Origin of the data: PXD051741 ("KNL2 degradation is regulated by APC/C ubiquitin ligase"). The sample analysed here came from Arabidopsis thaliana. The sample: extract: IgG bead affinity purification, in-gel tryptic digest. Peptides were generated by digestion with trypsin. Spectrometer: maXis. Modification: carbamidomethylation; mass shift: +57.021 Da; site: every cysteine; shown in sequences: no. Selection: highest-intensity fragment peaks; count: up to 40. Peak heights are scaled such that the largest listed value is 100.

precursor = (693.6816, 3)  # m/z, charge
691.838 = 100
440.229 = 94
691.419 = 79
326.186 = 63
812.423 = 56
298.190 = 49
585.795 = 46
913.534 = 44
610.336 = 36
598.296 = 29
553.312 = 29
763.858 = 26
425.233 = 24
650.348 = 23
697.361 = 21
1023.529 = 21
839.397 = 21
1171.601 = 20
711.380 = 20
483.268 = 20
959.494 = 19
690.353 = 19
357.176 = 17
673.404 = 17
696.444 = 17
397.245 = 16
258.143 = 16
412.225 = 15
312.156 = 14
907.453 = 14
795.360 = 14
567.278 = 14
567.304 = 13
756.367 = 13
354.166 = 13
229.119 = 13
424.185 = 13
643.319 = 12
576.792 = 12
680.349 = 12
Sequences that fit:
  [Delta:H(2)C(2)]-IWNLGSPDPNFTLDAHQK, highly likely, 90%
Monoisotopic mass: 2078.0221 Da | Precursor mass error: +0.4 ppm | Matched intensity: 63% | Bond coverage: 13 of 17 | Neutral mass: 2078.023 Da
Peak assignments: 229.119 LD internal | 258.143 y2-NH3 | 298.190 a2 | 326.186 b2 | 412.225 y3 | 424.185 PDPN internal | 440.229 b3 | 483.268 y4 | 553.312 b4 | 576.792 y10-H2O^2 | 585.795 y10^2 | 598.296 y5 | 610.336 b5 | 643.319 y11^2 | 680.349 b6-NH3 | 691.838 y12^2 | 697.361 b6 | 711.380 y6 | 763.858 y14^2 | 812.423 y7 | 959.494 y8